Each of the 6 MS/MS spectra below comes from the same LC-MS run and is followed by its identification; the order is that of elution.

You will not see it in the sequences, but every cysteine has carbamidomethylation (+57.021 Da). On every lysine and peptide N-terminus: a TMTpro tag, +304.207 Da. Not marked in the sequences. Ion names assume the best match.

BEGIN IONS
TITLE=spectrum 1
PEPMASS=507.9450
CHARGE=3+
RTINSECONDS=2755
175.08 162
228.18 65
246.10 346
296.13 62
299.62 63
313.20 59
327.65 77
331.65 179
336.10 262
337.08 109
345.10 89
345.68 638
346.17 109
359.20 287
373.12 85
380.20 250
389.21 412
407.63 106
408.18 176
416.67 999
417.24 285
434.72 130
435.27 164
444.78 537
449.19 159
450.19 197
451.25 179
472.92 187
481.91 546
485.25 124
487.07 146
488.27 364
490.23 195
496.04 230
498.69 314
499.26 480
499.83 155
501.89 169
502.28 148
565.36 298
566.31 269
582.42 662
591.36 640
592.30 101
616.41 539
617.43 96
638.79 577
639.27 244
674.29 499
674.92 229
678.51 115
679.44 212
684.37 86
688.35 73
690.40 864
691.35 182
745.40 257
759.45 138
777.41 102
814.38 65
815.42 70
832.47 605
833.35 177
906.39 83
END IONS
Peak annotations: {"175.08": "y1 +R", "246.10": "y2 +A", "359.20": "y3 +L", "488.27": "y4 +E", "616.41": "y5 +Q", "745.40": "y6 +E", "373.12": "y6(2+)", "832.47": "y7 +S", "416.67": "y7(2+)", "591.36": "b4", "296.13": "b4(2+)", "690.40": "b5 +V", "777.41": "b6 +S", "389.21": "b6(2+)", "906.39": "b7 +E", "582.42": "b9(2+) +QE", "638.79": "b10(2+) +L", "674.29": "b11(2+) +A", "228.18": "y2-H2O", "814.38": "y7-H2O", "815.42": "y7-NH3", "759.45": "b6-H2O", "380.20": "b6-H2O(2+)", "444.78": "b7-H2O(2+)", "502.28": "p-H2O(3+)", "592.30": "b4 isotope", "617.43": "y5 isotope", "691.35": "b5 isotope", "833.35": "y7 isotope"}
Possible sequences: {"TAGGVSEQELAR": "very high"}

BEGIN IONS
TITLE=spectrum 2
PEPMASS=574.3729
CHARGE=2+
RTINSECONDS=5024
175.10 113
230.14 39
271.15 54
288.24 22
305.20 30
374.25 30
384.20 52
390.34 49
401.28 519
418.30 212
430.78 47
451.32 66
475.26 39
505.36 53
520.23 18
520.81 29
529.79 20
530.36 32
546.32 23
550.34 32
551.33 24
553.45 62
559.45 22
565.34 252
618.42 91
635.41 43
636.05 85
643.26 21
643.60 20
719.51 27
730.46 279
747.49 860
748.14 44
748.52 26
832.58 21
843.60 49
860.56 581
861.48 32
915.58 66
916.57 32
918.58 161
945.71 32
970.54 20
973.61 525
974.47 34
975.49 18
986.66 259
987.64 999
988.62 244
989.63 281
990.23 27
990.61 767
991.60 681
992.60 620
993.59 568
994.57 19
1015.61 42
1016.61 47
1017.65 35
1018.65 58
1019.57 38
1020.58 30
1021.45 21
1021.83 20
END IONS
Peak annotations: {"175.10": "y1 +R", "288.24": "y2 +I", "401.28": "y3 +L", "530.36": "y4 +E", "730.46": "y6 +SL", "418.30": "b1 +L", "505.36": "b2 +S", "618.42": "b3 +L", "747.49": "b4 +E", "860.56": "b5 +L", "973.61": "b6 +I", "271.15": "y2-NH3", "384.20": "y3-NH3", "390.34": "a1", "719.51": "a4", "832.58": "a5", "565.34": "p-H2O(2+)", "861.48": "b5 isotope", "974.47": "b6 isotope"}
Possible sequences: {"LSLELIR": "very high"}

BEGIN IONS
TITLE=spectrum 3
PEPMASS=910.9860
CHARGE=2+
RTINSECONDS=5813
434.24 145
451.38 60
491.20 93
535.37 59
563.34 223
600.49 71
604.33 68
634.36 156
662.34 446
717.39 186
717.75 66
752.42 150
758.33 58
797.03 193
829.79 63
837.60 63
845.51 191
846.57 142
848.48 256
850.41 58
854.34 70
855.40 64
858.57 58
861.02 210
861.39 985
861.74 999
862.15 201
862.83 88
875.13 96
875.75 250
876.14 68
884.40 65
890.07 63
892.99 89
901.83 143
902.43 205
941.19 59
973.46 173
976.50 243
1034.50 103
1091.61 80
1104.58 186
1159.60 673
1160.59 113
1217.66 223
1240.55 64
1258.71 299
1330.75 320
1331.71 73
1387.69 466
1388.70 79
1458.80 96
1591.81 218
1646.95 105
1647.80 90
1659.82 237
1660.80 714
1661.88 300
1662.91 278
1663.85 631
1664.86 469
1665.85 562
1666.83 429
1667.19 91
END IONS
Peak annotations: {"491.20": "y4", "604.33": "y5 +I", "717.39": "y6 +L", "845.51": "y7 +Q", "973.46": "y8 +Q", "1159.60": "y9 +W", "1258.71": "y10 +V", "1387.69": "y11 +E", "434.24": "b1 +E", "563.34": "b2 +E", "662.34": "b3 +V", "848.48": "b4 +W", "976.50": "b5 +Q", "1104.58": "b6 +Q", "1217.66": "b7 +L", "1330.75": "b8 +I", "1458.80": "b9 +Q", "1646.95": "b11 +GM", "535.37": "a2", "634.36": "a3", "901.83": "p-H2O(2+)", "1160.59": "y9 isotope", "1331.71": "b8 isotope", "1388.70": "y11 isotope", "1647.80": "b11 isotope"}
Possible sequences: {"EEVWQQLIQGMR": "very high"}

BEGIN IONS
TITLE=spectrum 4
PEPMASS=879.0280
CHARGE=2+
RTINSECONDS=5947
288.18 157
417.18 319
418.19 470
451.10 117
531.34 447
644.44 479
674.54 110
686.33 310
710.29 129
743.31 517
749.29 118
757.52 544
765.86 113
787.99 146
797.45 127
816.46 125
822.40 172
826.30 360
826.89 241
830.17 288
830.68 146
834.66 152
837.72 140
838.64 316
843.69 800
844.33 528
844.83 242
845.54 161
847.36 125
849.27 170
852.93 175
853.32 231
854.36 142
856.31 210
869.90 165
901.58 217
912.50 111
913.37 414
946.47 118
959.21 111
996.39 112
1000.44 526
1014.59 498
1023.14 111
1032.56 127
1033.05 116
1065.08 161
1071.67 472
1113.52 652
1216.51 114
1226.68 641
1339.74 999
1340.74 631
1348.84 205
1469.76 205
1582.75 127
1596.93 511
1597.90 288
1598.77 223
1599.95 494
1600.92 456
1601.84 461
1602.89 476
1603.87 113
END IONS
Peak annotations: {"288.18": "y2 +LR", "417.18": "y3 +E", "686.33": "y6 +PGD", "743.31": "y7 +G", "856.31": "y8 +I", "913.37": "y9 +G", "1000.44": "y10 +S", "1113.52": "y11 +L", "1226.68": "y12 +L", "1339.74": "y13 +L", "418.19": "b1 +L", "531.34": "b2 +L", "644.44": "b3 +L", "757.52": "b4 +L", "901.58": "b6 +SG", "1014.59": "b7 +I", "1071.67": "b8 +G", "1469.76": "b12", "1582.75": "b13 +L", "816.46": "a5", "869.90": "p-H2O(2+)"}
Possible sequences: {"LLLLSGIGPGDELR": "very high"}

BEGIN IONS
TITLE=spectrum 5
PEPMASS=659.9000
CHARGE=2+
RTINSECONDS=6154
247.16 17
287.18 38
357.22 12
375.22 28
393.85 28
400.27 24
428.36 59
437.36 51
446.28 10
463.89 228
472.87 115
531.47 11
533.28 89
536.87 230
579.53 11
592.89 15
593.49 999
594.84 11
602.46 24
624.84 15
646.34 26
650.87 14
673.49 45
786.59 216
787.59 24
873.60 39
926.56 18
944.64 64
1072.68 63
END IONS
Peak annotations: {"247.16": "y2 +LD", "375.22": "y3 +Q", "446.28": "y4 +A", "533.28": "y5 +S", "646.34": "y6 +I", "602.46": "b3 +LLA", "673.49": "b4 +A", "786.59": "b5 +I", "873.60": "b6 +S", "944.64": "b7 +A", "1072.68": "b8 +Q", "357.22": "y3-H2O", "428.36": "y4-H2O", "787.59": "b5 isotope"}
Possible sequences: {"LLAAISAQLD": "very high"}

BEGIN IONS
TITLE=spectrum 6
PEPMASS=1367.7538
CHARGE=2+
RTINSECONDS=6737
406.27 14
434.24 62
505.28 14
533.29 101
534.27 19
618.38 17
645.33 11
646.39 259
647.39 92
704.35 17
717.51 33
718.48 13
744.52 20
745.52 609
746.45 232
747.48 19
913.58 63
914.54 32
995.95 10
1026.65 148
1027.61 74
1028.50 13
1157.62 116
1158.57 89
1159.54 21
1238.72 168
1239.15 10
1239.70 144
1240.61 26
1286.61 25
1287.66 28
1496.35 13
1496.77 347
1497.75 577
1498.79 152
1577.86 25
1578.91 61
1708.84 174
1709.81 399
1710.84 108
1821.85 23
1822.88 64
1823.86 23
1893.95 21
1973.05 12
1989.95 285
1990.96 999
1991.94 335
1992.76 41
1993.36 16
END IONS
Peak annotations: {"704.35": "y5", "1157.62": "y9", "1286.61": "y10 +E", "1496.77": "y12 +PL", "1708.84": "y14 +PD", "1821.85": "y15 +L", "1989.95": "y17 +PA", "434.24": "b1 +E", "533.29": "b2 +V", "646.39": "b3 +L", "745.52": "b4 +V", "913.58": "b6 +PA", "1026.65": "b7 +L", "1238.72": "b9 +PD", "1577.86": "b12 +PLE", "406.27": "a1", "505.28": "a2", "618.38": "a3", "717.51": "a4", "534.27": "b2 isotope", "647.39": "b3 isotope", "746.45": "b4 isotope", "914.54": "b6 isotope", "1027.61": "b7 isotope", "1158.57": "y9 isotope"}
Possible sequences: {"EVLVPALPDPLEPVQEWLTER": "very high"}

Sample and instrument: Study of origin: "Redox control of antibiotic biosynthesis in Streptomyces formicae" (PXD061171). The biological source of the sample is Streptomyces formicae. The sample: material: whole-cell biomass; medium: SFM agar; time: 5 days growth. Protease for the digest: trypsin. Mass spectrometer Orbitrap Eclipse, fragmentation CID. The fragment scans are low resolution (about ±0.5 m/z).